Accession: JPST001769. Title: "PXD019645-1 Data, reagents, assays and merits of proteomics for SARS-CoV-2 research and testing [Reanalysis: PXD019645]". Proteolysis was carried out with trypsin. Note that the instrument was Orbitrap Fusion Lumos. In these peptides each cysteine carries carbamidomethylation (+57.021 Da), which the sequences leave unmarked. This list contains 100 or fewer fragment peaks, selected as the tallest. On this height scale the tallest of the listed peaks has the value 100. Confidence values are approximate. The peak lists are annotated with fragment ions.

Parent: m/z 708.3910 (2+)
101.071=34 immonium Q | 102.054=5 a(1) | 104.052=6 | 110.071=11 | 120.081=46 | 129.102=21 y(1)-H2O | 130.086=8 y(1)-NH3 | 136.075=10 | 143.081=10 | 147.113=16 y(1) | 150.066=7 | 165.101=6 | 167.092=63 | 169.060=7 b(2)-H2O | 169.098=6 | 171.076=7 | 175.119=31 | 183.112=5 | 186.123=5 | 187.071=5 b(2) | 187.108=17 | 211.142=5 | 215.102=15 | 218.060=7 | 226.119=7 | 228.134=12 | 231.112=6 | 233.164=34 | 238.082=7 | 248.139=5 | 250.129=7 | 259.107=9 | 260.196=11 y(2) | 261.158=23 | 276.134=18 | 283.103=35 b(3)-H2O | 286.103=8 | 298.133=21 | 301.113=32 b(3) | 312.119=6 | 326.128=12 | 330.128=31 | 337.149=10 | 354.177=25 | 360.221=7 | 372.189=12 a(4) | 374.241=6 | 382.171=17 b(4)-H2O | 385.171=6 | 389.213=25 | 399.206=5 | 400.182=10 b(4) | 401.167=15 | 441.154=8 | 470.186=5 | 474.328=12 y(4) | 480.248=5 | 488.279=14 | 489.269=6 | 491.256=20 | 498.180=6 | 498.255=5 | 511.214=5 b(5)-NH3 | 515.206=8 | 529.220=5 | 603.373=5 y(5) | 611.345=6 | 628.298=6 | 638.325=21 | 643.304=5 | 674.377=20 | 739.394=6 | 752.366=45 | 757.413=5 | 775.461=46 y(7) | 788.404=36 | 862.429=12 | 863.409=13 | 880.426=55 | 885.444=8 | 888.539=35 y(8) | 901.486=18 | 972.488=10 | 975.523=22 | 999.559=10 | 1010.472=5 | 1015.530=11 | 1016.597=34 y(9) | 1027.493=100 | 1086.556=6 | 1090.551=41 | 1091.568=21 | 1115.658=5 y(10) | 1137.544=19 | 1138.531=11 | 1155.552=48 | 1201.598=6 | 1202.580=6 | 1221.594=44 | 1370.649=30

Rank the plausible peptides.
EGNVQITAETLLK
P(correct): 99%
Not ruled out: none

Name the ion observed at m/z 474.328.
At m/z 474.328: y(4), corresponding to the last 4 residues (TLLK), charge 1+.

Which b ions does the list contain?
b2, b3 and b4.